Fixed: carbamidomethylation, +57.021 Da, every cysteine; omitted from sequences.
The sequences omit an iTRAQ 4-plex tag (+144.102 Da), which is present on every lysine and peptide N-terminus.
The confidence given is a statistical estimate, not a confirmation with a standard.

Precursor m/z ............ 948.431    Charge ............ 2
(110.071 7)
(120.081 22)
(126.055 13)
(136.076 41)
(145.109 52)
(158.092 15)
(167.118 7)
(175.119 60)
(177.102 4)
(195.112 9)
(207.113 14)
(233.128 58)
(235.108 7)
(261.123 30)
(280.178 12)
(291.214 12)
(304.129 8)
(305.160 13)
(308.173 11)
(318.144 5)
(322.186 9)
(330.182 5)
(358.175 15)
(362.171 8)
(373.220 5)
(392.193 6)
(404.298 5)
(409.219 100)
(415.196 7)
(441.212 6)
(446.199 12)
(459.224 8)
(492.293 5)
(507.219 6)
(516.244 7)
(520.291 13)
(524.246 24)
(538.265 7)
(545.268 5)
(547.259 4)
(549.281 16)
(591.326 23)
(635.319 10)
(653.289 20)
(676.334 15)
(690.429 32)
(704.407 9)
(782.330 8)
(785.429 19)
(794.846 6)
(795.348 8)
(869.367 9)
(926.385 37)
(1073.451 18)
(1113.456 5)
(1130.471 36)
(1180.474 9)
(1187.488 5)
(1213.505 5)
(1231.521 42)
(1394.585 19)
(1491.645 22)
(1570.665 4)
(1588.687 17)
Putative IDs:
#1 YPPYTGFGSEEDSFR (very strong, 99%)
Mods: only the fixed ones; Molecular formula: C84[13C]3H118N19[15N]O28; Share of listed intensity explained: 75%; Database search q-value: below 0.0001; Neutral mass: 1894.847 Da; Stretches of unproven order: none
What each peak is: y3 409.219, y1 175.119, internal PY-CO 233.128, cleaved tag 145.109, y11 1231.521, imm. Y 136.076, y8 926.385, y10 1130.471, internal PY 261.123, y4 524.246, y13 1491.645, imm. F 120.081, y5 653.289, y12 1394.585, y9 1073.451, y14 1588.687, internal PPY 358.175, y1-NH3 158.092, internal SF-CO 207.113, y2-NH3 305.160, a1 280.178, b1 308.173, y2 322.186, y7 869.367, internal PP 195.112, internal PYT 362.171, internal PPYT 459.224, y6 782.330, y14^2+ 13C 795.348, internal PP-CO 167.118, internal PPYTG 516.244, internal SF 235.108, y3-NH3 392.193, y14^2+ 794.846, y4-NH3 507.219, y11-H2O 1213.505, y10-NH3 1113.456

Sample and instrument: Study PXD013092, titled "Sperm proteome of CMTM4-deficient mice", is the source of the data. Taxonomy: Mus musculus. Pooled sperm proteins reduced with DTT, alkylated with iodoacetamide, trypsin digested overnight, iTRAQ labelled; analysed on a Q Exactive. The proteins had been digested by trypsin. Source instrument: Q Exactive.